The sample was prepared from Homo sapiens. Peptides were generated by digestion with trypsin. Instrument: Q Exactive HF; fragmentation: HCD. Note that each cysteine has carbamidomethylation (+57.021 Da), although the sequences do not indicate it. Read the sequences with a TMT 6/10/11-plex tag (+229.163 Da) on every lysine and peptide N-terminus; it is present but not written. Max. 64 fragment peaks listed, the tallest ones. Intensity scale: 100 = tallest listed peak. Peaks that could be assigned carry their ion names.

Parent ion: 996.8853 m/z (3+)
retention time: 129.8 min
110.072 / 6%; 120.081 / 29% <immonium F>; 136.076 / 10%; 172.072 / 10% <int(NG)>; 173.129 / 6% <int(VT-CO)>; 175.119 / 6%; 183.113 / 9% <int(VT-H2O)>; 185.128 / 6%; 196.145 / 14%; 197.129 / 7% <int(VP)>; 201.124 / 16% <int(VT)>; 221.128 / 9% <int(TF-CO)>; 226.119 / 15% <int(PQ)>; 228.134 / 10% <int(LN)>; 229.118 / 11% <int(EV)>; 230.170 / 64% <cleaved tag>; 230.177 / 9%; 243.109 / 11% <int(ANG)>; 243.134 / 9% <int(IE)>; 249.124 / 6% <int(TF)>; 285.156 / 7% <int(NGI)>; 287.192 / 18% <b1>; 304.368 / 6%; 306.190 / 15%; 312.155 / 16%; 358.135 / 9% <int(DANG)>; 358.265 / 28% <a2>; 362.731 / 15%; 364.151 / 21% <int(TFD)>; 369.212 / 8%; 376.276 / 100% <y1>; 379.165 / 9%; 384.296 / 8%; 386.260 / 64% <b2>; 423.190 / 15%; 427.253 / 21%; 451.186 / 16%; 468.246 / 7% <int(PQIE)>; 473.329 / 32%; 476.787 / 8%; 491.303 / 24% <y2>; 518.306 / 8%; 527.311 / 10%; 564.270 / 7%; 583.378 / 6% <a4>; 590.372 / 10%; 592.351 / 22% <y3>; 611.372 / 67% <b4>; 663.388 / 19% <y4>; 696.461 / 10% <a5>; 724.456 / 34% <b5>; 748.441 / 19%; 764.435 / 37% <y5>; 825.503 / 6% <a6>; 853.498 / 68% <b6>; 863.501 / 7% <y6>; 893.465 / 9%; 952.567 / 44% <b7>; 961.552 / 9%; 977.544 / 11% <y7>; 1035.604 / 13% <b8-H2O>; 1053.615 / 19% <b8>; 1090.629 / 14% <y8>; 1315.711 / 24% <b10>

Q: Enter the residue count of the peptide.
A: 24 residues.

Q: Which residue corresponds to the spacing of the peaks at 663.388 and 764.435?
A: Subtraction gives 101.047, which matches the residue mass of threonine (T) (101.048).

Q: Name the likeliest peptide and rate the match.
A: GVPQIEVTFDIDANGILNVTATDK
Conf.: very strong, 99%

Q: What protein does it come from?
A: Heat shock 70 kDa protein 1-like (HSPA1L, P34931), residues 472 to 495 (shared; other genes: 1).

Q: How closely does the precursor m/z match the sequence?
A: Compared with the calculated m/z (996.8813), the error amounts to +4.0 ppm.

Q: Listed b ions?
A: b1, b2, b4, b5, b6, b7, b8 and b10.

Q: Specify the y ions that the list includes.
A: y1, y2, y3, y4, y5, y6, y7 and y8.